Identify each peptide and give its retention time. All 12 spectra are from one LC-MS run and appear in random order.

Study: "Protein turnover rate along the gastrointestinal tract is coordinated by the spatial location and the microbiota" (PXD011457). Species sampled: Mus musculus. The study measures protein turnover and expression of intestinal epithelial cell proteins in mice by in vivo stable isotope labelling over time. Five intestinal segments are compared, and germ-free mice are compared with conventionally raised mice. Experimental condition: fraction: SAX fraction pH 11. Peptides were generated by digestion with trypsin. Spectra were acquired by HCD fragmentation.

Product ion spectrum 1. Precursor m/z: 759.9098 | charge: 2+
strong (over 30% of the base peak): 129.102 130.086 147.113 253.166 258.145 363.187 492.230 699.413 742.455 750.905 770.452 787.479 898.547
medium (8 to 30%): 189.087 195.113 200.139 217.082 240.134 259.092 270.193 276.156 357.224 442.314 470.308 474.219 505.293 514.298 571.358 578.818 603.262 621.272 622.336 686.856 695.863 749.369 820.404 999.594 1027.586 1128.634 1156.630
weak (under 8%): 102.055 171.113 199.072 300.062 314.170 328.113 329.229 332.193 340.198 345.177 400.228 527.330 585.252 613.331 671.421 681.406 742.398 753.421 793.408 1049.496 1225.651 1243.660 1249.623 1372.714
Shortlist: {"LRSLTQAKEESEK": "almost certain, 99%"}
Annotation:
129.102,y1-18
770.452,b7
898.547,b8
147.113,y1
363.187,y3
253.166,b2-17
130.086,y1-17
699.413,b6
492.230,y4
750.905,precursor-18^2
258.145,y2-18
742.455,a7
474.219,y4-18
505.293,b9-18^2
621.272,y5
1027.586,b9
270.193,b2
1156.630,b10
276.156,y2
514.298,b9^2
603.262,y5-18
1128.634,a10
999.594,a9
578.818,b10^2
217.082,internal-ES
686.856,b12^2
820.404,y7
571.358,b5
749.369,y6
622.336,b11^2
259.092,internal-EE
357.224,b3
200.139,internal-AK
189.087,internal-ES-28
470.308,b4
442.314,a4
1372.714,b12
1249.623,y11
613.331,b11-18^2
1243.660,b11
671.421,a6
345.177,y3-18
102.055,E immonium
199.072,internal-ES-18
340.198,b3-17
681.406,b6-18
329.229,a3
1225.651,b11-18
753.421,b7-17
Eluted at 16.2 min

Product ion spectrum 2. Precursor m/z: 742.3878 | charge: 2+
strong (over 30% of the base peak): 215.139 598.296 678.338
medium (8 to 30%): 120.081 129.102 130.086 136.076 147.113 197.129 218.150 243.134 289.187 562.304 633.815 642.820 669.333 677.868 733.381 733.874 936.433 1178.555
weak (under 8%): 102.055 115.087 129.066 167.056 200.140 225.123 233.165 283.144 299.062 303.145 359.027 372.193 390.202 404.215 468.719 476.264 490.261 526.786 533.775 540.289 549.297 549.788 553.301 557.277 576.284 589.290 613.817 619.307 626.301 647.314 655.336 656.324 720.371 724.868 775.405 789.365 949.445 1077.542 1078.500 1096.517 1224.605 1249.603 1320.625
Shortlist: {"EIFYRRNTDAAK": "almost certain, 99%"}
Annotation:
598.296,b9^2
215.139,a2
733.874,precursor-17^2
129.102,y1-18
120.081,F immonium
733.381,precursor-18^2
147.113,y1
243.134,b2
669.333,b11^2
130.086,y1-17
289.187,y3
218.150,y2
1178.555,b9-17
136.076,Y immonium
677.868,y11^2
633.815,b10^2
589.290,b9-18^2
372.193,b3-18
1320.625,b11-17
225.123,b2-18
1249.603,b10-17
102.055,a1
390.202,b3
1224.605,y10-17
490.261,b7^2
1077.542,y9-17
775.405,y7
619.307,y6
200.140,y2-18
404.215,y4
Eluted at 21.1 min

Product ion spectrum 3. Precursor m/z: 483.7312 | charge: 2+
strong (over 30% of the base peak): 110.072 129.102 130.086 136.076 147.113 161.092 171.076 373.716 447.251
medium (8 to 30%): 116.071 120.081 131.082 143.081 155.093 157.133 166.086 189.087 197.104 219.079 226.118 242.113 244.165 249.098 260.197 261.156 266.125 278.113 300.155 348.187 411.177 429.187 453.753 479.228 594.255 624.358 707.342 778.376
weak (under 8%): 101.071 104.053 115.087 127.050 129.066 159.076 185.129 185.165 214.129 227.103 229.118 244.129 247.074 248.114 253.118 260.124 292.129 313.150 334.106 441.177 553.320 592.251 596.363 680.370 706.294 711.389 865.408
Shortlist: {"TSALDMSNK": "almost certain, 99%"}
Annotation:
129.102,y1-18
161.092,a2
171.076,b2-18
147.113,y1
130.086,y1-17
242.113,b3-18
348.187,y3
189.087,b2
479.228,y4
594.255,y5
261.156,y2
778.376,y7
300.155,internal-ALD
707.342,y6
104.053,M immonium
244.129,y2-17
865.408,y8
260.124,b3
334.106,internal-DMS
Eluted at 21.4 min

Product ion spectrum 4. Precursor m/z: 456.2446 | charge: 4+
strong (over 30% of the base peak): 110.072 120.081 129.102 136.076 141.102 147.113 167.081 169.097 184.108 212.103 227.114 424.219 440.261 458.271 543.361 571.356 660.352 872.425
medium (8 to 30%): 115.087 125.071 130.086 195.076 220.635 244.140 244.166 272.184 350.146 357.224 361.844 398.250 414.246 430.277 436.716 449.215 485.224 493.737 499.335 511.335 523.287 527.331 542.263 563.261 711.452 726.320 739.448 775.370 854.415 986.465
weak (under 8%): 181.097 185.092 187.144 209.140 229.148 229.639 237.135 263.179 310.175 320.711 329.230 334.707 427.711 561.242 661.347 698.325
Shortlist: {"SRITLPAPNPDHVGGYK": "almost certain, 99%"}
Annotation:
571.356,b5
212.103,internal-PN
129.102,y1-18
458.271,b4
872.425,y8
141.102,internal-PA-28
543.361,a5
147.113,y1
136.076,Y immonium
440.261,b4-18
169.097,internal-PA
110.072,H immonium
424.219,y4
184.108,internal-PN-28
227.114,b2-17
660.352,y6
436.716,y8^2
130.086,y1-17
244.140,b2
523.287,y5
430.277,a4
542.263,y10^2
711.452,a7
350.146,internal-PDH
739.448,b7
493.737,y9^2
449.215,internal-PDHV
775.370,y7
357.224,b3
986.465,y9
854.415,y8-18
485.224,y9-17^2
563.261,internal-PDHVGG
220.635,b4-18^2
361.844,y10^3
329.230,a3
229.639,b4^2
561.242,internal-PNPDH
310.175,y2
237.135,internal-HV
209.140,internal-HV-28
334.707,b6^2
427.711,y8-18^2
Eluted at 62.9 min

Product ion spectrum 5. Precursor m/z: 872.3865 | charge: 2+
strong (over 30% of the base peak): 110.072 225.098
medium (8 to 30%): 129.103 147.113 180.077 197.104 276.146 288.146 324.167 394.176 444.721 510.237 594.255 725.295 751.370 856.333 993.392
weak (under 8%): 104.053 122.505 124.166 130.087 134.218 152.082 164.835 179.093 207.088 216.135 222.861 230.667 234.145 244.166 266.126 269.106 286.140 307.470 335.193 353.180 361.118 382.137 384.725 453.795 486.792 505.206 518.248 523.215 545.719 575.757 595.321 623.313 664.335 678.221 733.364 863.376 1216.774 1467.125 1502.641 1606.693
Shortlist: {"HSVGELQHMMAEC[+57.0215]SK": "almost certain, 99%"}
Annotation:
110.072,H immonium
225.098,b2
394.176,y3
129.103,y1-18
594.255,y5
725.295,y6
510.237,b5
147.113,y1
993.392,y8
324.167,b3
856.333,y7
444.721,b8^2
751.370,b7
197.104,a2
234.145,y2
269.106,internal-HM
130.087,y1-17
207.088,b2-18
523.215,y4
623.313,b6
1606.693,y14
595.321,a6
863.376,precursor-18^2
216.135,y2-18
575.757,b10^2
1502.641,y13-17
361.118,internal-AEC[+57.0215]
505.206,y4-18
733.364,b7-18
286.140,internal-VGE
266.126,internal-QH
104.053,M immonium
Eluted at 62.8 min

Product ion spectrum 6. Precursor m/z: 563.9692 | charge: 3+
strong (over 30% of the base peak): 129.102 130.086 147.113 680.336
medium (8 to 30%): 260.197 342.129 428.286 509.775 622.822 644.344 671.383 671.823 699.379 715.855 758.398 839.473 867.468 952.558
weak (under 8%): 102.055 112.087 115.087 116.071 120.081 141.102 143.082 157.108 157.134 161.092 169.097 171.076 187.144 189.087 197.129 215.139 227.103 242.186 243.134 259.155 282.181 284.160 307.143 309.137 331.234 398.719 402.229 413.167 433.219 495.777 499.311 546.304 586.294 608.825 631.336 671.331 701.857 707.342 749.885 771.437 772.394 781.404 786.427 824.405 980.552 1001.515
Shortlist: {"RFEITRSQPEDALK": "almost certain, 99%"}
Annotation:
680.336,b11^2
147.113,y1
130.086,y1-17
129.102,y1-18
715.855,b12^2
758.398,y13-18^2
260.197,y2
509.775,b8^2
671.823,b11-17^2
342.129,internal-PED
622.822,b10^2
331.234,y3
772.394,b13^2
433.219,b3
215.139,internal-IT
1001.515,b8-17
546.304,b4
227.103,internal-PE
707.342,b12-17^2
120.081,F immonium
242.186,y2-18
402.229,b6^2
102.055,E immonium
187.144,internal-IT-28
243.134,internal-EI
112.087,R-17 immonium
197.129,internal-IT-18
413.167,internal-PEDA
671.331,b11-18^2
786.427,b6-17
Looks chimeric with: ERGGVSLPALK (2+, m/z 563.83): y4 428.286, b6 586.294, b7 699.379, b9 867.468, b10 980.552
Eluted at 56.4 min

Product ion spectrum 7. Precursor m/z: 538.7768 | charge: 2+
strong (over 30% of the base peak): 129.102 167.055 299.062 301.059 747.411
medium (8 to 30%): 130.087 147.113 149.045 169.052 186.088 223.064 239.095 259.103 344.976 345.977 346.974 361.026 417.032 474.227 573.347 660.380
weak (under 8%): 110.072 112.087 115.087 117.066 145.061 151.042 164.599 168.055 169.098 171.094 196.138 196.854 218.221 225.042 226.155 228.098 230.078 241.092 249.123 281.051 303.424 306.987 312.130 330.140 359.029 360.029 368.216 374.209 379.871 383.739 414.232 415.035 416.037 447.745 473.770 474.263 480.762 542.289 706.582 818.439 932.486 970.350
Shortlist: {"SGGGASSGGGRVK": "almost certain, 99%"}
Annotation:
129.102,y1-18
747.411,y8
660.380,y7
573.347,y6
147.113,y1
130.087,y1-17
259.103,b4
186.088,internal-GGA
374.209,y8^2
241.092,b4-18
818.439,y9
145.061,b2
112.087,R-17 immonium
932.486,y11
330.140,b5
117.066,a2
312.130,b5-18
Eluted at 2.4 min

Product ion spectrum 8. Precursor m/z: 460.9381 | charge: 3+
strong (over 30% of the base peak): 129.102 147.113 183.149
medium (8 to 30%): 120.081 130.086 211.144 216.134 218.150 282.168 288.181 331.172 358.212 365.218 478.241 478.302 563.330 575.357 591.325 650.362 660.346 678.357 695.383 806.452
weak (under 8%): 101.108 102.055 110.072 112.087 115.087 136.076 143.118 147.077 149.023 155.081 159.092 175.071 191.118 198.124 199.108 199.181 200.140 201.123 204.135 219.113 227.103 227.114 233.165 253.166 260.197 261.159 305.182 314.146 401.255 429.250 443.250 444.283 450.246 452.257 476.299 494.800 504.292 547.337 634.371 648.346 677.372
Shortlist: {"SSRFLSKPIFAK": "almost certain, 99%"}
Annotation:
129.102,y1-18
183.149,internal-PI-28
147.113,y1
365.218,y3
120.081,F immonium
211.144,internal-PI
130.086,y1-17
575.357,y5
806.452,b7
358.212,internal-PIF
563.330,a5
218.150,y2
331.172,b3
678.357,b6
591.325,b5
650.362,a6
288.181,y5^2
478.302,y4
478.241,b4
660.346,b6-18
216.134,internal-SK
314.146,b3-17
429.250,internal-PIFA
450.246,a4
198.124,internal-SK-18
200.140,y2-18
233.165,internal-FL-28
191.118,internal-FA-28
261.159,internal-FL
504.292,internal-SRFL
112.087,R-17 immonium
175.071,b2
452.257,b8^2
101.108,K immonium
201.123,y2-17
443.250,b8-18^2
219.113,internal-FA
147.077,a2
Eluted at 56.8 min

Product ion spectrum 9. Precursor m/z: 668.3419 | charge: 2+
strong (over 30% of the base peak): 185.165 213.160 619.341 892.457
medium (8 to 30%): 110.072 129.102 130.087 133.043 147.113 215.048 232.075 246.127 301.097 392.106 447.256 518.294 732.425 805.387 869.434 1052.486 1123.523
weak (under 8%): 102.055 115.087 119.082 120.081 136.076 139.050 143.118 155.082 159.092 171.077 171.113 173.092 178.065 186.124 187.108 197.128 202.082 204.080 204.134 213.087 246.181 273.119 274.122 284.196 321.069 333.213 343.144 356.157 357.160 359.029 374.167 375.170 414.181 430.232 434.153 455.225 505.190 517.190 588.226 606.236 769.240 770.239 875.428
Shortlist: {"LVAC[+57.0215]C[+57.0215]LTANSVK": "almost certain, 99%"}
Annotation:
185.165,a2
213.160,b2
892.457,y8
619.341,y6
129.102,y1-18
133.043,C(cam) immonium
147.113,y1
1123.523,y10
732.425,y7
130.087,y1-17
232.075,internal-AC[+57.0215]
518.294,y5
447.256,y4
1052.486,y9
392.106,internal-AC[+57.0215]C[+57.0215]
246.127,internal-C[+57.0215]L-28
321.069,internal-C[+57.0215]C[+57.0215]
204.080,internal-AC[+57.0215]-28
333.213,y3
284.196,b3
246.181,y2
375.170,internal-C[+57.0215]LT
434.153,internal-C[+57.0215]C[+57.0215]L
173.092,internal-TA
274.122,internal-C[+57.0215]L
155.082,internal-TA-18
430.232,y4-17
357.160,internal-C[+57.0215]LT-18
171.113,internal-VA
143.118,internal-VA-28
374.167,internal-TANS
505.190,internal-AC[+57.0215]C[+57.0215]L
875.428,y8-17
202.082,internal-NS
273.119,internal-ANS
187.108,internal-SV
Eluted at 56.0 min

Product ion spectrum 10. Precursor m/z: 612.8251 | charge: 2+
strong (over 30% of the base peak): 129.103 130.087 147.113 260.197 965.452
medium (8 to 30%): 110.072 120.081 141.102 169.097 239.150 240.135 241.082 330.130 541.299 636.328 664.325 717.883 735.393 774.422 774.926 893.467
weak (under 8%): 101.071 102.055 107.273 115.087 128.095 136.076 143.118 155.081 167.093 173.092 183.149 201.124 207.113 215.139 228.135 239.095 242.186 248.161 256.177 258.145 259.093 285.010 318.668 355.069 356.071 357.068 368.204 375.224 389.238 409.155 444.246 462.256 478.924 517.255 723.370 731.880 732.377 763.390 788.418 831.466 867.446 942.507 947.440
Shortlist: {"VRTC[+57.0215]FVSDLK": "almost certain, 99%"}
Annotation:
965.452,b8
129.103,y1-18
147.113,y1
130.087,y1-17
260.197,y2
120.081,F immonium
664.325,b5
239.150,b2-17
735.393,a6
636.328,a5
242.186,y2-18
517.255,b4
763.390,b6
409.155,internal-TC[+57.0215]F
444.246,y4-18
462.256,y4
256.177,b2
947.440,b8-18
375.224,y3
Eluted at 50.4 min

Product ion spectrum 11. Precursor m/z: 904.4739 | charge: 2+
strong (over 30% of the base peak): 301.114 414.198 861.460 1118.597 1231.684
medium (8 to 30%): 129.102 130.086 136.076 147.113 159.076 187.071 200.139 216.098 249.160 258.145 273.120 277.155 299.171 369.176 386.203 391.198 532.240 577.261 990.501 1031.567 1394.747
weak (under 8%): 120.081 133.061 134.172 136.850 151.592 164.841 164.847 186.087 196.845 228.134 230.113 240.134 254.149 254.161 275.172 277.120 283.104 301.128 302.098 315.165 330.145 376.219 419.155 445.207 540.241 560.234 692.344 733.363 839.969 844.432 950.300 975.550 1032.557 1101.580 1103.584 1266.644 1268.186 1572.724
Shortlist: {"DANLYISGLPRTMTQK": "almost certain, 99%"}
Annotation:
301.114,b3
1118.597,y10
414.198,b4
1231.684,y11
861.460,y7
187.071,b2
386.203,a4
1394.747,y12
159.076,a2
1031.567,y9
136.076,Y immonium
129.102,y1-18
577.261,b5
273.120,a3
258.145,y2-17
277.155,internal-LY
130.086,y1-17
249.160,internal-LY-28
391.198,internal-NLY
200.139,internal-NL-28
147.113,y1
299.171,internal-ANL
228.134,internal-NL
186.087,internal-AN
560.234,b5-17
844.432,y7-17
275.172,y2
1101.580,y10-17
283.104,b3-18
376.219,y3
230.113,internal-TQ
254.161,internal-PR
Eluted at 90.7 min

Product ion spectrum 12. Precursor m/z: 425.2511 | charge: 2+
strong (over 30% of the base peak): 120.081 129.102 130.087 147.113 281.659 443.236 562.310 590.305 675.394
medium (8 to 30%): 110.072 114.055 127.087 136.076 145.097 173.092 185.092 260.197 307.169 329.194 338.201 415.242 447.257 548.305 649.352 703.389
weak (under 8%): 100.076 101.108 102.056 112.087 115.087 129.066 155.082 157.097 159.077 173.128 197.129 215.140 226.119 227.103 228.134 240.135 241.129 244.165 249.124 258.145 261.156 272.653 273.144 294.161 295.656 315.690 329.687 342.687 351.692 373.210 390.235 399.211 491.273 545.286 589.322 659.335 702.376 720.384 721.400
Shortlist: {"ATRNFLK": "highly likely, 90%"}
Annotation:
129.102,y1-18
130.087,y1-17
562.310,a5
590.305,b5
147.113,y1
120.081,F immonium
443.236,b4
675.394,a6
703.389,b6
329.194,b3
145.097,a2
415.242,a4
260.197,y2
173.092,b2
155.082,b2-18
112.087,R-17 immonium
390.235,y3-17
261.156,y4^2
101.108,K immonium
295.656,b5^2
Eluted at 13.9 min